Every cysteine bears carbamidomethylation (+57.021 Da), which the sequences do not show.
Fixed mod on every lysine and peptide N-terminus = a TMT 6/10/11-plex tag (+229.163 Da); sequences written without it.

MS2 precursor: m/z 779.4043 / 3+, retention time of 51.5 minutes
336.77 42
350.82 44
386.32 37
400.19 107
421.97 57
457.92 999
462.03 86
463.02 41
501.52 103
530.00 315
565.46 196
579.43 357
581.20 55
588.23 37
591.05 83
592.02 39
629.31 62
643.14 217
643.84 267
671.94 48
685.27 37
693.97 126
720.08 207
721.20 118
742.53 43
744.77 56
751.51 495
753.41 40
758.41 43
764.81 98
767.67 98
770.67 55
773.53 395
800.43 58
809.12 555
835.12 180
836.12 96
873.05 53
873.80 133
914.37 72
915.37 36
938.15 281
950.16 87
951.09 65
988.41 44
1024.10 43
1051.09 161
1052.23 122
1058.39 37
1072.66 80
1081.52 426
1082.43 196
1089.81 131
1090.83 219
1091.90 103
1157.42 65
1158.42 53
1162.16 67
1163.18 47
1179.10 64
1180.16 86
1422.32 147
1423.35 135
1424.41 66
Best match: KIVDSGVQTDDEETADR (confidence 99%)
Modified residues: only the fixed ones
Molecular formula: C91[13C]8H164N24[15N]2O38
Calculated monoisotopic mass: 2335.1909 Da
Intensity explained: 74%
Protein: Protein piccolo (Pclo, Q9QYX7)
Location: 3368-3384
Order not shown by the fragments: K1-I2
Fragment assignments: {"y4+": 462.03, "y5+": 591.05, "y6+": 720.08, "y7+": 835.12, "y8+": 950.16, "y9+": 1051.09, "y10+": 1179.10, "y13+": 1422.32, "b2++": 350.82, "b3++": 400.19, "b4+": 914.37, "b4++": 457.92, "b5++": 501.52, "b6+": 1058.39, "b6++": 530.00, "b7+": 1157.42, "b7++": 579.43, "b8++": 643.84, "b9++": 693.97, "b10++": 751.51, "b11++": 809.12, "b12++": 873.80, "b13++": 938.15, "b14++": 988.41, "b15++": 1024.10, "b16++": 1081.52, "y10-H2O++": 581.20, "p-H2O+++": 773.53, "y5+ isotope": 592.02, "y6+ isotope": 721.20, "y7+ isotope": 836.12, "b4+ isotope": 915.37, "y8+ isotope": 951.09, "y9+ isotope": 1052.23, "b7+ isotope": 1158.42, "y13+ isotope": 1423.35}

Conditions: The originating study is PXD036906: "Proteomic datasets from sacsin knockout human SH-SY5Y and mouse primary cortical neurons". The material is from Mus musculus. Protease for the digest: trypsin. For these spectra the fragmentation method was CID. Fragment m/z values are accurate only to about 0.5.